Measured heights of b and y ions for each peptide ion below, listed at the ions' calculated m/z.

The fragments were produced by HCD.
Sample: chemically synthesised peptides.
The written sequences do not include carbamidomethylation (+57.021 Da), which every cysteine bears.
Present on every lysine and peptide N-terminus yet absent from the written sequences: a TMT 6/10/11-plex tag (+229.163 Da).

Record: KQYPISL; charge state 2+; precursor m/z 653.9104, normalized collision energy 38
132.1019 | 4 (y1); 219.1339 | 18 (y2); 429.2708 | 16 (y4)
488.3050 | 62 (b4++); 544.8470 | 100 (b5++); 587.4281 | 20 (b1)
588.3631 | 38 (b6++); 592.3341 | 4 (y5); 715.4867 | 22 (b2)
878.5500 | 22 (b3)

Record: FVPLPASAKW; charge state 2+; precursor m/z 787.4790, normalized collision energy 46
205.0972 | 2 (y1); 377.2386 | 100 (b1); 476.3070 | 38 (b2)
562.3550 | 11 (y2); 573.3598 | 4 (b3); 633.3922 | 5 (y3)
685.4340 | 5 (b9++); 686.4438 | 5 (b4); 720.4242 | 7 (y4)
791.4613 | 3 (y5); 888.5141 | 9 (y6); 1098.6509 | 1 (y8)

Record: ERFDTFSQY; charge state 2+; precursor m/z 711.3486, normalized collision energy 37
182.0812 | 17 (y1); 310.1397 | 2 (y2); 359.2128 | 9 (b1)
389.2083 | 100 (b4++); 439.7321 | 14 (b5++); 513.2663 | 12 (b6++)
515.3139 | 8 (b2); 556.7823 | 19 (b7++); 620.8116 | 12 (b8++)
662.3823 | 4 (b3); 777.4092 | 34 (b4); 878.4570 | 10 (b5)
1025.5254 | 8 (b6); 1063.4844 | 3 (y8); 1112.5574 | 8 (b7)
1240.6160 | 2 (b8)

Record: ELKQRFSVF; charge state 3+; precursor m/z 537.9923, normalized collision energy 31
166.0863 | 100 (y1); 265.1547 | 19 (y2); 359.2128 | 44 (b1)
415.2810 | 72 (b3++); 472.2969 | 19 (b2); 479.3103 | 53 (b4++)
557.3608 | 22 (b5++); 570.8400 | 14 (y7++); 627.3820 | 61 (y8++)
630.8951 | 11 (b6++); 674.4111 | 53 (b7++); 723.9453 | 39 (b8++)
783.4148 | 14 (y6)

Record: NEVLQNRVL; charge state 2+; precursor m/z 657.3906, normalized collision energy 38
132.1019 | 3 (y1); 231.1703 | 12 (y2); 344.2131 | 30 (b1)
387.2714 | 7 (y3); 473.2557 | 58 (b2); 501.3144 | 8 (y4)
542.3090 | 100 (b7++); 572.3242 | 66 (b3); 591.8433 | 20 (b8++)
629.3729 | 12 (y5); 685.4082 | 49 (b4); 742.4570 | 13 (y6)
813.4668 | 22 (b5); 841.5254 | 17 (y7); 927.5097 | 8 (b6)
970.5680 | 10 (y8)

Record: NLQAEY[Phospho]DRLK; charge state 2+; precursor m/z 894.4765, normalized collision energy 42
344.2131 | 100 (b1); 376.2757 | 51 (y1); 457.2972 | 38 (b2)
489.3598 | 21 (y2); 585.3558 | 41 (b3); 602.3022 | 2 (y7++)
645.4609 | 47 (y3); 650.3002 | 6 (b8++); 656.3929 | 12 (b4)
760.4879 | 3 (y4); 785.4355 | 13 (b5); 1003.5175 | 2 (y5)
1028.4651 | 3 (b6); 1132.5601 | 2 (y6); 1143.4921 | 6 (b7)
1203.5972 | 7 (y7); 1444.7399 | 4 (y9)

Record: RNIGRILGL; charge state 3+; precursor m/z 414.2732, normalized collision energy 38
132.1019 | 100 (y1); 189.1234 | 88 (y2); 193.6393 | 58 (b1++)
250.6608 | 31 (b2++); 302.2074 | 8 (y3); 307.2028 | 8 (b3++)
335.7135 | 12 (b4++); 386.2713 | 8 (b1); 413.7641 | 31 (b5++)
470.3061 | 4 (b6++); 500.3142 | 12 (b2); 526.8481 | 8 (b7++)
555.3589 | 12 (b8++); 628.4141 | 69 (y6); 670.4198 | 15 (b4)
741.4981 | 27 (y7); 855.5411 | 23 (y8)

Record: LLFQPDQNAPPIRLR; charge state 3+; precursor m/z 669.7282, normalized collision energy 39
175.1190 | 45 (y1); 222.6557 | 1 (y3++); 279.1977 | 1 (y4++)
288.2030 | 9 (y2); 327.7241 | 7 (y5++); 343.2543 | 50 (b1)
376.2505 | 54 (y6++); 411.7690 | 13 (y7++); 456.3383 | 80 (b2)
468.7905 | 5 (y8++); 532.8198 | 85 (y9++); 590.3333 | 2 (y10++)
603.4067 | 73 (b3); 638.8597 | 21 (y11++); 654.4410 | 15 (y5)
702.8890 | 4 (y12++); 731.4653 | 100 (b4); 751.4937 | 41 (y6)
776.4232 | 8 (y13++); 822.5308 | 8 (y7); 832.9652 | 12 (y14++)
860.4908 | 6 (b13++); 917.0328 | 5 (b14++); 936.5737 | 5 (y8)
943.5450 | 29 (b6); 1064.6323 | 4 (y9); 1071.6036 | 3 (b7)
1179.6593 | 1 (y10); 1185.6465 | 3 (b8); 1256.6836 | 2 (b9)
1276.7120 | 3 (y11)

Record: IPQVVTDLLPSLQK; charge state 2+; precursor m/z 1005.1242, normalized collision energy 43
343.2543 | 95 (b1); 376.2757 | 39 (y1); 440.3070 | 5 (b2)
504.3343 | 25 (y2); 568.3656 | 23 (b3); 617.4184 | 14 (y3)
667.4340 | 18 (b4); 704.4504 | 9 (y4); 766.5024 | 6 (b5)
801.5032 | 100 (y5); 867.5501 | 3 (b6); 914.5872 | 16 (y6)
982.5771 | 21 (b7); 1027.6713 | 8 (y7); 1095.6611 | 7 (b8)
1142.6982 | 4 (y8); 1208.7452 | 3 (b9); 1243.7460 | 7 (y9)
1342.8143 | 4 (y10)

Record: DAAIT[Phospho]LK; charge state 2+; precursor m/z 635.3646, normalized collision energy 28
345.1971 | 32 (b1); 376.2757 | 62 (y1); 416.2343 | 17 (b2)
487.2714 | 32 (b3); 489.3598 | 100 (y2); 600.3555 | 44 (b4)
670.3738 | 6 (y3); 781.3694 | 4 (b5); 925.5321 | 9 (y6)

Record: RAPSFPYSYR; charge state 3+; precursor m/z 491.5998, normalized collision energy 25
175.1190 | 45 (y1); 193.6393 | 10 (b1++); 229.1579 | 16 (b2++)
321.2003 | 21 (b4++); 343.1689 | 75 (y5++); 394.7345 | 55 (b5++)
416.7030 | 10 (y6++); 425.2143 | 17 (y3); 443.2608 | 14 (b6++)
524.7925 | 23 (b7++); 568.3085 | 79 (b8++); 588.2776 | 26 (y4)
649.8402 | 70 (b9++); 685.3304 | 100 (y5); 788.4617 | 15 (b5)
832.3988 | 13 (y6); 1016.4836 | 15 (y8)

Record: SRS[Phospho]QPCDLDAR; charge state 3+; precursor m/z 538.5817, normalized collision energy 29
175.1190 | 7 (y1); 237.1553 | 3 (b2++); 246.1561 | 100 (y2)
320.6545 | 10 (b3++); 384.6838 | 3 (b4++); 423.6924 | 4 (y7++)
473.3033 | 2 (b2); 474.2671 | 5 (y4); 513.2255 | 2 (b6++)
570.7390 | 14 (b7++); 589.2940 | 3 (y5); 684.7944 | 95 (b9++)
720.3130 | 3 (b10++); 749.3246 | 1 (y6); 846.3774 | 14 (y7)
974.4360 | 3 (y8)

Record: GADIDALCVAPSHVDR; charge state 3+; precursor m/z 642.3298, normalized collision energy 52
175.1190 | 36 (y1); 263.6403 | 4 (y4++); 287.1917 | 10 (b1)
290.1459 | 6 (y2); 307.1562 | 2 (y5++); 358.2288 | 12 (b2)
389.2143 | 8 (y3); 473.2557 | 100 (b3); 526.2732 | 3 (y4)
586.3398 | 15 (b4); 613.3052 | 4 (y5); 701.3668 | 85 (b5)
710.3580 | 5 (y6); 772.4039 | 18 (b6); 781.3951 | 2 (y7)
885.4879 | 2 (b7)